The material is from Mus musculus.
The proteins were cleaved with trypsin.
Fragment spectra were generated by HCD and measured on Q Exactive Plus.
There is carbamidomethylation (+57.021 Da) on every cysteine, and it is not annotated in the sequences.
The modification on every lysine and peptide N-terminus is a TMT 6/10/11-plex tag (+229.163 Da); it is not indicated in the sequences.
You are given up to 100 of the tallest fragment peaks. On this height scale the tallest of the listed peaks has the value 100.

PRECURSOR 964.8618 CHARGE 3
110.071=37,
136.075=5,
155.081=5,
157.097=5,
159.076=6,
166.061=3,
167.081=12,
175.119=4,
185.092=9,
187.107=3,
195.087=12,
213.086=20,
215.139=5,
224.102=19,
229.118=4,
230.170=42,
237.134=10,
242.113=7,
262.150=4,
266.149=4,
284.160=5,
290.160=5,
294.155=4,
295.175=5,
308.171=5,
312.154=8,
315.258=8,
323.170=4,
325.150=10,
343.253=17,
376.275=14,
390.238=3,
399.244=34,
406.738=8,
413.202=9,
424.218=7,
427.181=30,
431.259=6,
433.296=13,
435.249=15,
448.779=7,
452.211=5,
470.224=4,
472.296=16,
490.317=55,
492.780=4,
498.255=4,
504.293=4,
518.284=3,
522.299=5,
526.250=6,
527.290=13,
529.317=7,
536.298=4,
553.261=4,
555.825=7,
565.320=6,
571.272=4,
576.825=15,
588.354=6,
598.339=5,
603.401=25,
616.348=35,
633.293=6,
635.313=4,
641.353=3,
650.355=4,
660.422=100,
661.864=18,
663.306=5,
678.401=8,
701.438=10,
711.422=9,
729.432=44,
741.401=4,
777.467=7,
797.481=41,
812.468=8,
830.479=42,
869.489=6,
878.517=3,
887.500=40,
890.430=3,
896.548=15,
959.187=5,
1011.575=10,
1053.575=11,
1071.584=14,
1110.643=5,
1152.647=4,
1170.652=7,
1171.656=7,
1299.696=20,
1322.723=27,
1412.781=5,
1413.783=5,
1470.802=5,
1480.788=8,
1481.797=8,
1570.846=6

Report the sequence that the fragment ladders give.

Precursor m/z = 964.8618, charge = 3+, neutral mass = 2891.564 Da.

Reading from the C-terminal end, the y series starts at water plus a proton (19.018):
y1 376.275: +357.257 = K(+229.16)
y2 433.296: +57.021 = G
y3 490.317: +57.021 = G
y4 603.401: +113.084 = L/I
y5 660.422: +57.021 = G
y6 797.481: +137.059 = H
y7 896.548: +99.067 = V
y8 1011.575: +115.027 = D
y9 1110.643: +99.068 = V
y11 1322.723: +212.080 = maybe D + P; order not shown
y13 1480.788: +158.065 = maybe A + S, or G + T; order not shown
The whole peptide (MH+) lies 1411.78 above the last y ion, matching a gap, not read here

For the b series, read from the N-terminus and start from a proton (1.007):
b1 343.253: +342.246 = L/I with the terminal +229.16
b2 472.296: +129.043 = E
b3 529.317: +57.021 = G
b4 616.348: +87.031 = S
b5 729.432: +113.084 = L/I
b6 830.479: +101.047 = T
b7 887.500: +57.021 = G
b9 1071.584: +184.084 = maybe P + S; order not shown
b10 1170.652: +99.068 = V
b11 1299.696: +129.044 = E
b12 1412.781: +113.085 = L/I
b14 1570.846: +158.065 = maybe A + S, or G + T; order not shown

Sequence with mass gaps: LEGSLTG(184.084 Da)VEL(158.065 Da)(212.080 Da)VDVHGLGGK. Mass does not tell L from I, so L stands for either.

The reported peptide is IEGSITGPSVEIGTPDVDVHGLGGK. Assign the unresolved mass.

184.084: PS, 184.085 by calculation
158.065: GT, 158.069 by calculation
212.080: PD, 212.080 by calculation
The whole peptide comes to 2891.565 Da, against 2891.564 measured.

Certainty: 99%
Ion assignments: {"immonium H": 110.071, "internal GP": 155.081, "internal PS-28": 157.097, "internal TG": 159.076, "internal PS-18": 167.081, "internal PS": 185.092, "internal SV": 187.107, "internal HG": 195.087, "internal PD": 213.086, "internal IT": 215.139, "internal GPS-18": 224.102, "internal VE": 229.118, "tag ion": 230.170, "internal VH": 237.134, "internal GPS": 242.113, "internal PSV-18": 266.149, "internal PSV": 284.160, "internal VHG": 294.155, "internal HGL": 308.171, "internal PDV": 312.154, "a1": 315.258, "b1": 343.253, "y1": 376.275, "y6^2": 399.244, "internal PSVE": 413.202, "internal PDVD": 427.181, "y2": 433.296, "y7^2": 448.779, "b2": 472.296, "y3": 490.317, "internal PDVDV": 526.250, "b3": 529.317, "y9^2": 555.825, "a4": 588.354, "b4-18": 598.339, "y4": 603.401, "b4": 616.348, "y5": 660.422, "y11^2": 661.864, "internal PDVDVH": 663.306, "a5": 701.438, "b5-18": 711.422, "b5": 729.432, "y6": 797.481, "b6-18": 812.468, "b6": 830.479, "b7-18": 869.489, "b7": 887.500, "y7": 896.548, "prec-17^3": 959.187, "y8": 1011.575, "b9-18": 1053.575, "b9": 1071.584, "y9": 1110.643, "b10-18": 1152.647, "b10": 1170.652, "b10 M+1": 1171.656, "b11": 1299.696, "y11": 1322.723, "b12": 1412.781, "b12 M+1": 1413.783, "y13": 1480.788, "y13 M+1": 1481.797, "b14": 1570.846}